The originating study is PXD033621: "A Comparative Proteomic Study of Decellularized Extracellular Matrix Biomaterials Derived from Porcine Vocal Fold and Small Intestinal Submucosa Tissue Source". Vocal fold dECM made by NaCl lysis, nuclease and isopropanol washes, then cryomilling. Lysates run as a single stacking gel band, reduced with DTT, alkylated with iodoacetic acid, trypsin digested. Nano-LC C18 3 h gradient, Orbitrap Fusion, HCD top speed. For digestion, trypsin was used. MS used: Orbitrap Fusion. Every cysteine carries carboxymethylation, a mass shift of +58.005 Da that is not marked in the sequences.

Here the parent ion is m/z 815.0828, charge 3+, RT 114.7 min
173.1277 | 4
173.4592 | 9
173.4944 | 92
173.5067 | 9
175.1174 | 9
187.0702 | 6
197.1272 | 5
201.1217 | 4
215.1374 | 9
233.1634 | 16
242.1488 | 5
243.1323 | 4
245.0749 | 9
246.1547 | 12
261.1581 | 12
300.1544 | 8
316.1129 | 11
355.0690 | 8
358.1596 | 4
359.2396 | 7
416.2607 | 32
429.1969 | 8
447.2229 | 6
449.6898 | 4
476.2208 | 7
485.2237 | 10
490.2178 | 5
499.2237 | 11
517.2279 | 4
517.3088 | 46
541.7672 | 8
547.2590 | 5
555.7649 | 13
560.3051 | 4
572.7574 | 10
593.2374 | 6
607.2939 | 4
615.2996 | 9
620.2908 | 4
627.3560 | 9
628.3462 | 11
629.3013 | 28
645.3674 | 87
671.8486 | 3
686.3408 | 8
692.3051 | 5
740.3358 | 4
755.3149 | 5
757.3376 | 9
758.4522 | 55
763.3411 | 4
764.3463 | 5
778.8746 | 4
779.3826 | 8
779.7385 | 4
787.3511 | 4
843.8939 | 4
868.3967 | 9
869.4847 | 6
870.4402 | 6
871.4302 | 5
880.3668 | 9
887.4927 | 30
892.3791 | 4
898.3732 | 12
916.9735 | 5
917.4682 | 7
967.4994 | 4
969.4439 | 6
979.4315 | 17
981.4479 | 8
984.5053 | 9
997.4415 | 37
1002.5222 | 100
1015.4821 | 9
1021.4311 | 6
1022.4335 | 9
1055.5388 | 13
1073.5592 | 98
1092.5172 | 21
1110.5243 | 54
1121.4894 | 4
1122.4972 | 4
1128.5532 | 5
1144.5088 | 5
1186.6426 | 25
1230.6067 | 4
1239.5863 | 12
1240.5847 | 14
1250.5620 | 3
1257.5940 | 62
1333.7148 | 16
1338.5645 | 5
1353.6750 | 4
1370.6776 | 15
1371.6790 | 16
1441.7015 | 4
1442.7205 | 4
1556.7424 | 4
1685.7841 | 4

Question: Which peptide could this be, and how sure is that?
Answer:
1) ELCTQHQVLFIADEIQTGLAR (confidence 99%)

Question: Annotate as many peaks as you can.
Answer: y1 at 175.1174; y2 at 246.1547; y3 at 359.2396; y4 at 416.2607; y5 at 517.3088; y6 at 645.3674; y7 at 758.4522; y8 at 887.4927; y9 at 1002.5222; y10 at 1073.5592; y11 at 1186.6426; y12 at 1333.7148; b2 at 243.1323; b7 at 898.3732; b7^2+ at 449.6898; b8 at 997.4415; b8^2+ at 499.2237; b9 at 1110.5243; b9^2+ at 555.7649; b10 at 1257.5940; b10^2+ at 629.3013; b11 at 1370.6776; b12 at 1441.7015; b13 at 1556.7424; b13^2+ at 778.8746; b14 at 1685.7841; y6-18 at 627.3560; y6-17 at 628.3462; y8-18 at 869.4847; y9-18 at 984.5053; y10-18 at 1055.5388; b7-18 at 880.3668; b8-18 at 979.4315; b8-18^2+ at 490.2178; b9-18 at 1092.5172; b10-18 at 1239.5863; b10-18^2+ at 620.2908; a2 at 215.1374; a8 at 969.4439; int(AD) at 187.0702; int(LF-28) at 233.1634; int(IQ) at 242.1488; int(DE) at 245.0749; int(LF) at 261.1581; int(IAD) at 300.1544; int(ADE) at 316.1129; int(DEI) at 358.1596; int(IADE) at 429.1969; int(FIAD) at 447.2229; b13^2+ M+1 at 779.3826; b10-18 M+1 at 1240.5847; b11 M+1 at 1371.6790